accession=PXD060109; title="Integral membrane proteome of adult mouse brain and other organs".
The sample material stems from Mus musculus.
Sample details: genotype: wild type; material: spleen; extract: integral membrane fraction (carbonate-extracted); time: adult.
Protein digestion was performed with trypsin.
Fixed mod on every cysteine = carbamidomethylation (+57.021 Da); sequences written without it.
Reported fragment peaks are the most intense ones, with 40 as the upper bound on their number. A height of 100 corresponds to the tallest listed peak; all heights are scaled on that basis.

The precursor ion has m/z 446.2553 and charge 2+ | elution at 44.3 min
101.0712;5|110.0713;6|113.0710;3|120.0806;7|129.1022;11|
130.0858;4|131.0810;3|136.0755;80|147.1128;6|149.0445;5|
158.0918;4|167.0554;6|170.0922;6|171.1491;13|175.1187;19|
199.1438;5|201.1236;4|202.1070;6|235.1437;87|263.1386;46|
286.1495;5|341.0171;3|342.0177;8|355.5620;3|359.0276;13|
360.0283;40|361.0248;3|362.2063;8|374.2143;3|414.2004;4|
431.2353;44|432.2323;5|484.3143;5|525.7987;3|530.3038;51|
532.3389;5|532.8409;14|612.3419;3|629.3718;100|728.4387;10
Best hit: YVVVGAQR 99%
Modifications: none | Calculated mass: 890.4974 Da | Precursor error: -1.5 ppm | Explained intensity: 74% | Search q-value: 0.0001 | Source protein: Transferrin receptor protein 1 (Tfrc, Q62351) | Taxon: Mus musculus | Neutral mass: 890.496 Da | Residues whose order the peaks leave open: A6-Q7
Peaks accounted for:
immonium Q: 101.0712
immonium Y: 136.0755
y_1-NH3: 158.0918
VV-CO internal: 171.1491
y_1: 175.1187
VV internal: 199.1438
a_2: 235.1437
b_2: 263.1386
y_2-NH3: 286.1495
b_3: 362.2063
y_3: 374.2143
y_4: 431.2353
y_5: 530.3038
y_6-NH3: 612.3419
y_6: 629.3718
y_7: 728.4387